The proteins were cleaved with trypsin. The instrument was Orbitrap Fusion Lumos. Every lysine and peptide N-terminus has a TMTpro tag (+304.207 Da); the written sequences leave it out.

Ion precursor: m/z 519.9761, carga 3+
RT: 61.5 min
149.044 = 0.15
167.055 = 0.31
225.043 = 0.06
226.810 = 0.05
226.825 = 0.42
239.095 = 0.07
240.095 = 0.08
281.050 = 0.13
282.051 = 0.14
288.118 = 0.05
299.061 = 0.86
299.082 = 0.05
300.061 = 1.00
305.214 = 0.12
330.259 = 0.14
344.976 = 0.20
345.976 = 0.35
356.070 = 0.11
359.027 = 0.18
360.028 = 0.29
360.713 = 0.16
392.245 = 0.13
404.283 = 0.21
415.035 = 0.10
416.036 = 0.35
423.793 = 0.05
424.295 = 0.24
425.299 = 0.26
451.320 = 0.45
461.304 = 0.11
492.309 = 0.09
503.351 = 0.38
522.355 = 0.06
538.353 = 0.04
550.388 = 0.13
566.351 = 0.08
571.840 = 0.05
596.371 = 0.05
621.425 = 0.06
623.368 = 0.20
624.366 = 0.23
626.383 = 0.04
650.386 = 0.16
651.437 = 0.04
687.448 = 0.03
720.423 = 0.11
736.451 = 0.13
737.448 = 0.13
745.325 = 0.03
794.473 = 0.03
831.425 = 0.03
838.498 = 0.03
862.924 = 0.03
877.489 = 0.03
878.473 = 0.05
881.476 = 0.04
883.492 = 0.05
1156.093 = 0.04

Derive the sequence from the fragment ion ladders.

From precursor m/z 519.9761 and charge 3+, the neutral mass comes to 1556.906 Da.

y ladder from the C-terminus, baseline water + proton = 19.018:
y1 451.320: +432.302 = K(+304.21)
y2 566.351: +115.031 = D
y3 623.368: +57.017 = G
y4 720.423: +97.055 = P
Interval from the last y ion to the full peptide (MH+): 837.49 = an unread stretch

b ladder (N-terminus first), start = proton (1.007):
b1 404.283: +403.276 = V with the terminal +304.21
b2 461.304: +57.021 = G
b3 624.366: +163.062 = Y
b4 737.448: +113.082 = L/I
b5 838.498: +101.050 = T

The spectrum is assigned to VGYLTPGDK, calculated mass 1556.906 Da. The steps do not tell L from I, so the letters chosen there are not shown by the ladders.

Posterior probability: 99%
Ion assignments: {"305.214": "cleaved tag", "360.713": "y4++", "404.283": "b1+", "451.320": "y1+", "461.304": "b2+", "566.351": "y2+", "596.371": "a3+", "623.368": "y3+", "624.366": "b3+", "720.423": "y4+", "737.448": "b4+", "838.498": "b5+"}